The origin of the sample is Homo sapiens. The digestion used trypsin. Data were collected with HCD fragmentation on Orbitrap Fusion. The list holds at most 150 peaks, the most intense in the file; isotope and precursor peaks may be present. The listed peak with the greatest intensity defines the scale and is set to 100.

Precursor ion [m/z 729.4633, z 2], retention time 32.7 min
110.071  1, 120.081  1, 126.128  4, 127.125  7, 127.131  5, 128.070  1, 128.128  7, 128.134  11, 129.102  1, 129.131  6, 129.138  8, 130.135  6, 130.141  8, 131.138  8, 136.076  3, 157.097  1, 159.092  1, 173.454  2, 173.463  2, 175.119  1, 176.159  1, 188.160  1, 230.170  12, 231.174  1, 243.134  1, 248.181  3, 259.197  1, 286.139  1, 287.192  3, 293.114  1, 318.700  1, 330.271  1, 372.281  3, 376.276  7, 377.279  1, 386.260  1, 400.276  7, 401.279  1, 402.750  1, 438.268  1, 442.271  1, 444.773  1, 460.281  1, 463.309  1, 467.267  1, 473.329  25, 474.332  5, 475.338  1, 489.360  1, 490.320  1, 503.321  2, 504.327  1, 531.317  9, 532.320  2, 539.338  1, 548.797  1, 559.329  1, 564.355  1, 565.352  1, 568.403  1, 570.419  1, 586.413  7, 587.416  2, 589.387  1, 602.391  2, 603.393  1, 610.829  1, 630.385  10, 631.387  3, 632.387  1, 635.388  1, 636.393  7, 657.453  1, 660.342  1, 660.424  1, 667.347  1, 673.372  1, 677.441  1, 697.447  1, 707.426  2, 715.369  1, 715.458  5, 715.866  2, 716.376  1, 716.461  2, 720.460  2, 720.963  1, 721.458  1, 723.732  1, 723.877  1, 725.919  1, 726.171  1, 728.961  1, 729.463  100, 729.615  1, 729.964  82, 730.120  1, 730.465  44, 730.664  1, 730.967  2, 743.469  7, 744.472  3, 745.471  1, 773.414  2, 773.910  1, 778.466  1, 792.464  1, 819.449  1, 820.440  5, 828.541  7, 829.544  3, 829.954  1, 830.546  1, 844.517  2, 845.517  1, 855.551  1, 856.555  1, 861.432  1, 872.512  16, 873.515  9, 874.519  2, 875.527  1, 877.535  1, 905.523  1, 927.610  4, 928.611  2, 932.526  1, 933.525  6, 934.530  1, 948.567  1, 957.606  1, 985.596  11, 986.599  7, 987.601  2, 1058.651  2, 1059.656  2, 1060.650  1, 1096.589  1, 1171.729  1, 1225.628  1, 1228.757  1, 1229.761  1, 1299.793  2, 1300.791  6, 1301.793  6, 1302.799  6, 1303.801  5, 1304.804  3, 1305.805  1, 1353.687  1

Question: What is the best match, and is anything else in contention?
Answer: (tmt)-GLMVLELPK(tmt)
Conf.: 99%

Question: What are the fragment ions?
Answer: [(126.128, "tag reporter"), (127.125, "tag reporter"), (127.131, "tag reporter"), (128.128, "tag reporter"), (128.134, "tag reporter"), (129.131, "tag reporter"), (129.138, "tag reporter"), (130.135, "tag reporter"), (130.141, "tag reporter"), (131.138, "tag reporter"), (230.170, "tag ion"), (231.174, "tag ion M+1"), (243.134, "int LE"), (259.197, "a1"), (287.192, "b1"), (372.281, "a2"), (376.276, "y1"), (377.279, "y1 M+1"), (400.276, "b2"), (401.279, "b2 M+1"), (473.329, "y2"), (474.332, "y2 M+1"), (475.338, "y2 M+2"), (503.321, "a3"), (504.327, "a3 M+1"), (531.317, "b3"), (532.320, "b3 M+1"), (568.403, "y3-H2O"), (586.413, "y3"), (587.416, "y3 M+1"), (602.391, "a4"), (603.393, "a4 M+1"), (630.385, "b4"), (631.387, "b4 M+1"), (632.387, "b4 M+2"), (697.447, "y4-H2O"), (715.458, "y4"), (716.461, "y4 M+1"), (720.460, "precursor-H2O^2"), (720.963, "precursor-H2O^2 M+1"), (721.458, "precursor-H2O^2 M+2"), (729.463, "precursor^2"), (729.964, "precursor^2 M+1"), (730.465, "precursor^2 M+2"), (730.967, "precursor^2 M+3"), (743.469, "b5"), (744.472, "b5 M+1"), (745.471, "b5 M+2"), (828.541, "y5"), (829.544, "y5 M+1"), (830.546, "y5 M+2"), (844.517, "a6"), (845.517, "a6 M+1"), (872.512, "b6"), (873.515, "b6 M+1"), (874.519, "b6 M+2"), (875.527, "b6 M+3"), (927.610, "y6"), (928.611, "y6 M+1"), (957.606, "a7"), (985.596, "b7"), (986.599, "b7 M+1"), (987.601, "b7 M+2"), (1058.651, "y7"), (1059.656, "y7 M+1"), (1060.650, "y7 M+2"), (1171.729, "y8")]